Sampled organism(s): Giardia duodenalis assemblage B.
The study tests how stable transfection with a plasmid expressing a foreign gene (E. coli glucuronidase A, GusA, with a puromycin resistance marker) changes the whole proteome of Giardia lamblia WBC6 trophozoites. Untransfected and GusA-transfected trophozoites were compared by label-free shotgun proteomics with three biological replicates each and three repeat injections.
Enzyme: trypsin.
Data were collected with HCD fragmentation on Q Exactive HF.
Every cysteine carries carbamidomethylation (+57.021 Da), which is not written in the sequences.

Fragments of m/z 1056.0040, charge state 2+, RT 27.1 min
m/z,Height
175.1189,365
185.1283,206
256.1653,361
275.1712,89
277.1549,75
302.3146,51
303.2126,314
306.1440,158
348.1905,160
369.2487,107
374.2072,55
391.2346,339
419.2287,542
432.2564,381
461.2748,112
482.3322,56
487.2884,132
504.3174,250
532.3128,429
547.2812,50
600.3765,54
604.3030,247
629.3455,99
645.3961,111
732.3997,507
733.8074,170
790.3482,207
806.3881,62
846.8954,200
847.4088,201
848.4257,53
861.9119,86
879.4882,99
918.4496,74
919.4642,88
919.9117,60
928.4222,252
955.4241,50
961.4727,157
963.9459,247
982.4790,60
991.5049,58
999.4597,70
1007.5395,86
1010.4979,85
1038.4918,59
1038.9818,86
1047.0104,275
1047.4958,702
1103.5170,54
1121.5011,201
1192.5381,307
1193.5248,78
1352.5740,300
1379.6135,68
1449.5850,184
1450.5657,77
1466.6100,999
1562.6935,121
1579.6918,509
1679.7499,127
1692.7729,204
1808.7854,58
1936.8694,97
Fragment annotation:
175.12 y1
303.21 y2
432.26 y3
547.28 y4
604.30 y5
732.40 y6
961.47 y8
1121.50 y9
1192.54 y10
1352.57 y11
1466.61 y12
733.81 y12²⁺
1579.69 y13
790.35 y13²⁺
1692.77 y14
846.90 y14²⁺
928.42 y15²⁺
963.95 y16²⁺
999.46 y17²⁺
185.13 b2
256.17 b3
419.23 b4
532.31 b5
645.40 b6
919.46 b8
1379.61 b12
1679.75 b15
1808.79 b16
1936.87 b17
1449.59 y12-NH3
919.91 y15-NH3²⁺
955.42 y16-NH3²⁺
391.23 a4
504.32 a5
1047.50 parent-NH3²⁺
277.15 int(YL)
306.14 int(AAY)
348.19 int(AYL)
461.27 int(AYLI)
Sequence: LAAYLINCACNDKGDEKR (firm, 99%)
Modifications: only the fixed ones | Monoisotopic mass: 2109.9936 Da | Bond coverage: 16 of 17 | Observed mass: 2109.993 Da | Residues the ladder does not order: N11-D12